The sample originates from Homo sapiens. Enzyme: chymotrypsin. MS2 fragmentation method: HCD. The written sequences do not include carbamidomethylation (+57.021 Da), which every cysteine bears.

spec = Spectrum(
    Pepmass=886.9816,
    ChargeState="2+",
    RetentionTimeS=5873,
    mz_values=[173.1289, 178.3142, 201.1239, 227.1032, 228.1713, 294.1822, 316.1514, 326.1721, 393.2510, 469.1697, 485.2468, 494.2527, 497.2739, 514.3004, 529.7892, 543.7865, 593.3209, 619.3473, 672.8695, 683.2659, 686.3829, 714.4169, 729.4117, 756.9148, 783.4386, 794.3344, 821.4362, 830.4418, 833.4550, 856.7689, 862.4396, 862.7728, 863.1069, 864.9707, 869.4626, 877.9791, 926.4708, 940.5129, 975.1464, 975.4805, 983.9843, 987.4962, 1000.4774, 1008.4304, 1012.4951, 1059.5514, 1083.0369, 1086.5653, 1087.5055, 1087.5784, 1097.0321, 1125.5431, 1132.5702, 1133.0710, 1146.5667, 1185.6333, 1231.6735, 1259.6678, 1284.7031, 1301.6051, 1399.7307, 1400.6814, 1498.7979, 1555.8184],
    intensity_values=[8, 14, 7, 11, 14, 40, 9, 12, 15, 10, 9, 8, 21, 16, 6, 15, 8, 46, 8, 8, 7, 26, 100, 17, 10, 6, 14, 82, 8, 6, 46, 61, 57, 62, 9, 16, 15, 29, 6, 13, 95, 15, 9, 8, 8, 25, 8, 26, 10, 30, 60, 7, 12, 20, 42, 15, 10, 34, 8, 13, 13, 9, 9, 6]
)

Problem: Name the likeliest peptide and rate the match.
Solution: TVN[Deamidated]LTRFPETVPREL - secure, 99%

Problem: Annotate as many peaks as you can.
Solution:
y_12²⁺ 729.4117
b_11 1259.6678
y_9 1087.5784
y_8 940.5129
y_6 714.4169
b_9 1059.5514
y_4-NH3 497.2739
b_13²⁺ 756.9148
y_4 514.3004
p-H2O²⁺ 877.9791
b_14²⁺ 821.4362
a_11 1231.6735
b_3 316.1514
b_7 833.4550
a_2 173.1289
y_11²⁺ 672.8695
b_6 686.3829
b_2 201.1239
y_13-NH3 1555.8184

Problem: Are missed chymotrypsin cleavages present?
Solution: Missed sites: 1, after L4.

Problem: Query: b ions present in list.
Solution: b2, b3, b6, b7, b9, b11, b13 and b14.

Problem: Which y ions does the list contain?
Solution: y4, y6, y8, y9, y11 and y12.

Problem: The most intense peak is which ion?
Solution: mz=729.4117; ion=y_12²⁺; description=the last 12 residues (LTRFPETVPREL), charge 2+